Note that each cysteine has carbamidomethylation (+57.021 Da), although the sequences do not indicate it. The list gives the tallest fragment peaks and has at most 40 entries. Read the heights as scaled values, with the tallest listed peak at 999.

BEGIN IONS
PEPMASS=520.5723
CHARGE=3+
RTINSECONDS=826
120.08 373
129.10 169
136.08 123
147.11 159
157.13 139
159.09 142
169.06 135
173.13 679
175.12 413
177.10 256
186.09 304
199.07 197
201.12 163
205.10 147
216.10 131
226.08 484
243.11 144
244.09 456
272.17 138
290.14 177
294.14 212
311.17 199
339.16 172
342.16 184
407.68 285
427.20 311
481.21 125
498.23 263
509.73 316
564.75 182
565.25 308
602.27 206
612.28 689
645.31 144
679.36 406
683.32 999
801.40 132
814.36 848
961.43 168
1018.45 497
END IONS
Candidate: ENLGQGFMANAHDR (0.99)
Bond coverage: 10 of 13; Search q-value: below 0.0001; Source protein: Epoxide hydrolase 1 (EPHX1, A0A8C0SEZ0); Residues: 441-454; Protein's organism: Canis lupus
Peak assignments: 175.12 y1, 290.14 y2, 427.20 y3, 612.28 y5, 683.32 y6, 342.16 y6(2+), 814.36 y7, 407.68 y7(2+), 961.43 y8, 481.21 y8(2+), 1018.45 y9, 509.73 y9(2+), 602.27 y11(2+), 244.09 b2, 564.75 y10-18(2+), 565.25 y10-17(2+), 226.08 b2-18, 339.16 b3-18, 216.10 a2, 177.10 internal GF-28, 186.09 internal GQ, 205.10 internal GF, 243.11 internal GQG, 120.08 immonium F

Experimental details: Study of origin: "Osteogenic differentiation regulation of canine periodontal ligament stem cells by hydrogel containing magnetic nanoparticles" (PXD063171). Biological source: Canis lupus lupus. Recorded for this sample: material: periodontal ligament stem cells. The protease here was trypsin. Instrument for these spectra: Q Exactive.